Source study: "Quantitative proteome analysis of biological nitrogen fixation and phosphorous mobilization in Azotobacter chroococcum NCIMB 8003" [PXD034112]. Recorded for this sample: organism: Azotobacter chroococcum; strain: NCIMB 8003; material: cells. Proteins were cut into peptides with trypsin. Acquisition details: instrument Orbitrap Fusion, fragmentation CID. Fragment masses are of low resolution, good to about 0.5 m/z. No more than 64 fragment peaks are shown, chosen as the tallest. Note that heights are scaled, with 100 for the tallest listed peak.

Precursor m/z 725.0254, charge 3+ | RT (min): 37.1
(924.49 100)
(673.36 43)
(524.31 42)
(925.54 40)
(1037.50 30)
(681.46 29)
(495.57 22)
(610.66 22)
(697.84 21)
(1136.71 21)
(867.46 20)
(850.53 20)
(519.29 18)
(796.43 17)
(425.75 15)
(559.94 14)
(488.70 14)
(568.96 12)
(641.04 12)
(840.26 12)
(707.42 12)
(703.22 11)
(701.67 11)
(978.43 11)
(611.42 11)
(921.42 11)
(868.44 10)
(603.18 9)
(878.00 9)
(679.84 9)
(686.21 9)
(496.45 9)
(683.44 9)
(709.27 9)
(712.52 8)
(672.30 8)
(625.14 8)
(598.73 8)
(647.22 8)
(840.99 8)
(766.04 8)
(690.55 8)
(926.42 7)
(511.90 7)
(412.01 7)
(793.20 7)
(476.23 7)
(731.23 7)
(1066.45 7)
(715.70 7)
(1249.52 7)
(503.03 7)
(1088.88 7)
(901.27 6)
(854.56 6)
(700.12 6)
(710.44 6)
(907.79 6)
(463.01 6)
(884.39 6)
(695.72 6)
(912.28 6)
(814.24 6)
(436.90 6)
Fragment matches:
495.57: y4
681.46: y6
796.43: y7
867.46: y8
924.49: y9
463.01: y9++
1037.50: y10
598.73: y12++
697.84: y15++
701.67: y21+++
519.29: b5
425.75: b8++
978.43: b10
1136.71: b12
568.96: b12++
1249.52: b13
840.26: b18++
524.31: b11-H2O++
559.94: b12-H2O++
850.53: b8 or y8-NH3
921.42: b9 or b19++
496.45: y4 isotope
868.44: y8 isotope
925.54: y9 isotope
Candidate: AAYRGEMAAGSALGADADYGKK
Confidence: secure
Competing matches: none in contention
Modified residues: none | Molecular formula: C92H145N27O32S | Calculated mass: 2172.0270 Da | Error: +12.6 ppm | Share of listed intensity explained: 58% | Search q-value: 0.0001 | Measured neutral mass: 2172.054 Da | Residues the ladder does not order: A2-G5, E6-M7, A9-G10, S11-A12, A17-D18, Y19-K22